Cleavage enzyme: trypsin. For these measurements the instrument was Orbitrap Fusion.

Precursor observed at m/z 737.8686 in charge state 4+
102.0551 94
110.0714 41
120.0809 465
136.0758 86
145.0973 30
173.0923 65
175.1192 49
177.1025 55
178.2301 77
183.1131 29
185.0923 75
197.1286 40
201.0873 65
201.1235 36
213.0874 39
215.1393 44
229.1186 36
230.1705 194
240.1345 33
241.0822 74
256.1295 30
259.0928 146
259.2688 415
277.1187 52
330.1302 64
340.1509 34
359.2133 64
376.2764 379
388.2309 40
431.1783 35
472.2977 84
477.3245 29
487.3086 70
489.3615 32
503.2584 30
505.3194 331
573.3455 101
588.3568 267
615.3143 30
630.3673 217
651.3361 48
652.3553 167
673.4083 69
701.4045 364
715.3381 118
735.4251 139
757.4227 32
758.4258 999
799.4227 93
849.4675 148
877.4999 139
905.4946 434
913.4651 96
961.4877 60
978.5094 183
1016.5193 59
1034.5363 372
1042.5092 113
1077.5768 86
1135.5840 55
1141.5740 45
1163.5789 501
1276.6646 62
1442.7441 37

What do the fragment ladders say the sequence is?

The precursor ion at m/z 737.8686 carries charge 4+, so its neutral mass is 2947.445 Da.

y-ion ladder, read starting at the C-terminus, from H2O plus a proton (19.018):
y1 376.2764: +357.2586 = K(+229.16)
y2 505.3194: +129.0430 = E
y3 652.3553: +147.0359 = M(+15.99)
y4 799.4227: +147.0674 = F
y5 913.4651: +114.0424 = N
y6 1042.5092: +129.0441 = E
y7 1141.5740: +99.0648 = V
Whole peptide (MH+) minus the last y ion: 1806.88 = an unresolved gap

With a proton (1.007) as the starting point, the b ladder from the N-terminus reads:
b1 359.2133: +358.2060 = E with the terminal +229.16
b2 472.2977: +113.0844 = L/I
b3 573.3455: +101.0478 = T
b4 630.3673: +57.0218 = G
b5 701.4045: +71.0372 = A
b6 758.4258: +57.0213 = G
b7 905.4946: +147.0688 = F
b8 1034.5363: +129.0417 = E
b9 1163.5789: +129.0426 = E
b10 1276.6646: +113.0857 = L/I

Between the cleavages of b 1276.6646 and y 1141.5740, by the precursor mass: 531.22 = an unresolved gap

Putting the steps together: [TMT6plex]-ELTGAGFEEL(531.22 Da)VENFM[Oxidation]EK[TMT6plex]. This is not a full sequence. Each L may be isoleucine.

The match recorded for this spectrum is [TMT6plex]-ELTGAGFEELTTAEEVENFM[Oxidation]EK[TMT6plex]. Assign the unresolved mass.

- TTAEE: calculated 531.218, observed 531.22
Calculated mass 2947.441 Da; observed 2947.445 Da.

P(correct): 0.99
Peak annotations:
  758.4258 b6
  1163.5789 b9
  120.0809 imm F
  905.4946 b7
  376.2764 y1
  1034.5363 b8
  701.4045 b5
  505.3194 y2
  588.3568 y3-CH4SO
  630.3673 b4
  230.1705 tag ion
  978.5094 y6-CH4SO
  652.3553 y3
  849.4675 y5-CH4SO
  259.0928 int(EE)
  877.4999 a7
  735.4251 y4-CH4SO
  1042.5092 y6
  573.3455 b3
  913.4651 y5
  102.0551 imm E
  799.4227 y4
  1077.5768 y7-CH4SO
  472.2977 b2
  241.0822 int(EE-H2O)
  487.3086 y2-H2O
  673.4083 a5
  173.0923 int(TA)
  201.0873 int(AE)
  330.1302 int(AEE)
  359.2133 b1
  1276.6646 b10
  1016.5193 b8-H2O
  1135.5840 a9
  277.1187 int(FE)
  1141.5740 y7
  215.1393 int(LT)
  197.1286 int(LT-H2O)
  229.1186 int(EV)
  201.1235 int(EV-CO)
  431.1783 int(TAEE)
  145.0973 int(TA-CO)